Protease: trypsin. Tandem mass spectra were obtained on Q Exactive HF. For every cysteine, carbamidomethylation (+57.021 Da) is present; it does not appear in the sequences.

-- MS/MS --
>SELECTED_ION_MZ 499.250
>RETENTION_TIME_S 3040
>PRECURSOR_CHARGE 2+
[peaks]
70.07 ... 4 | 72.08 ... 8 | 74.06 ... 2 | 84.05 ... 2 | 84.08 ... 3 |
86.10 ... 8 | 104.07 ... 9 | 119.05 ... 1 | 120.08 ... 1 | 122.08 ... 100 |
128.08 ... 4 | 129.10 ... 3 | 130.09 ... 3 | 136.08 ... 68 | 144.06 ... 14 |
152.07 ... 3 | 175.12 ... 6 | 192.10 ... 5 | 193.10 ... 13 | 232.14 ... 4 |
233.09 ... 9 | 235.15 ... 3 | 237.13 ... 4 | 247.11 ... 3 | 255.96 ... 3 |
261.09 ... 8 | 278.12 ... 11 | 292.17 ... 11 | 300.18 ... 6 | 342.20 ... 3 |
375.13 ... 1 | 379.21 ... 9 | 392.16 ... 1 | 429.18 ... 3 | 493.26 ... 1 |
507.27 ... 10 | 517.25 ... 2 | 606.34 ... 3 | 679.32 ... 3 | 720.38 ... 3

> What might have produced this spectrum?
- YNNVQGFR (high, 99%)

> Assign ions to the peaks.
{"immonium V": 72.08, "immonium Q-NH3": 84.05, "immonium F": 120.08, "immonium Y": 136.08, "y1": 175.12, "b2-NH3": 261.09, "b2": 278.12, "b3-NH3": 375.13, "y3": 379.21, "b3": 392.16, "y4": 507.27, "y5": 606.34, "y6": 720.38}

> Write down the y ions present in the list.
y1, y3, y4, y5 and y6.

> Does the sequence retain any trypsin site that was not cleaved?
None present.

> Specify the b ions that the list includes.
b2 and b3.

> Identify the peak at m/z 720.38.
The ion y6 accounts for m/z 720.38: the last 6 residues (NVQGFR), charge 1+.